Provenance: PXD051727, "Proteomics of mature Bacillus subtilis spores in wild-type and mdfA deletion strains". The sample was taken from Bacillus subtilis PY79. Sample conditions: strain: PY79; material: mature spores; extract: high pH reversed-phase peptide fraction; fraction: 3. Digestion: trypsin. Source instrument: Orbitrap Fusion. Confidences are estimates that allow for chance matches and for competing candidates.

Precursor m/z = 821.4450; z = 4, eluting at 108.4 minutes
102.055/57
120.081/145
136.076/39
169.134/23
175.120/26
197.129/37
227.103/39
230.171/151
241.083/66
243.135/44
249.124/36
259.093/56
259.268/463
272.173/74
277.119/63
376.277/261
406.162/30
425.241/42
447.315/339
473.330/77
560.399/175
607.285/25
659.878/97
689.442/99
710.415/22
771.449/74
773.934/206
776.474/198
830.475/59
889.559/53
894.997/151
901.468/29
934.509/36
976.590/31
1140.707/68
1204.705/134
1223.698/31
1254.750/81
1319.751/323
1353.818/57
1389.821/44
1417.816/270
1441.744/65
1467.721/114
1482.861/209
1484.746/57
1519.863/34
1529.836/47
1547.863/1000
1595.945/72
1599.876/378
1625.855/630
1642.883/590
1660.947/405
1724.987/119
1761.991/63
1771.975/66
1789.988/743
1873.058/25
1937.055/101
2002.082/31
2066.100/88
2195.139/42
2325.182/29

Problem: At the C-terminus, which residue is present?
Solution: That is lysine (K).

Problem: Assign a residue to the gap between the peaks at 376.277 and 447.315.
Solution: The difference is 71.038, which corresponds to alanine (A), residue mass 71.037.

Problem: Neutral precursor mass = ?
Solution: The value is 3281.751 Da, the product of (m/z − 1.00728) and 4.

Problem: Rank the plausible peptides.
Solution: [TMT6plex]-K[TMT6plex]M[Oxidation]LELDNVELEFEEEALSEIAK[TMT6plex] (confidence 99%)

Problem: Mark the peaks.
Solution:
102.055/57 immonium E
120.081/145 immonium F
136.076/39 n/a
169.134/23 n/a
175.120/26 n/a
197.129/37 n/a
227.103/39 n/a
230.171/151 whole tag
241.083/66 n/a
243.135/44 n/a
249.124/36 n/a
259.093/56 n/a
259.268/463 n/a
272.173/74 n/a
277.119/63 n/a
376.277/261 y1
406.162/30 int. EFE
425.241/42 n/a
447.315/339 y2
473.330/77 n/a
560.399/175 y3
607.285/25 n/a
659.878/97 b7++
689.442/99 y4
710.415/22 n/a
771.449/74 n/a
773.934/206 b9++
776.474/198 y5
830.475/59 b10++
889.559/53 y6
894.997/151 b11++
901.468/29 n/a
934.509/36 n/a
976.590/31 b4
1140.707/68 b6-CH4SO
1204.705/134 b6
1223.698/31 n/a
1254.750/81 b7-CH4SO
1319.751/323 n/a
1353.818/57 b8-CH4SO
1389.821/44 a8
1417.816/270 b8
1441.744/65 n/a
1467.721/114 n/a
1482.861/209 b9-CH4SO
1484.746/57 n/a
1519.863/34 n/a
1529.836/47 b9-NH3
1547.863/1000 n/a
1595.945/72 b10-CH4SO
1599.876/378 n/a
1625.855/630 n/a
1642.883/590 n/a
1660.947/405 n/a
1724.987/119 b11-CH4SO
1761.991/63 n/a
1771.975/66 b11-NH3
1789.988/743 n/a
1873.058/25 n/a
1937.055/101 n/a
2002.082/31 n/a
2066.100/88 n/a
2195.139/42 n/a
2325.182/29 n/a

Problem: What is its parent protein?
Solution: ATP-dependent Clp protease ATP-binding subunit ClpX (clpX, P50866), residues 333 to 354.

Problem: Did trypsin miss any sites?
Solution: The number of missed sites is 1: after K1.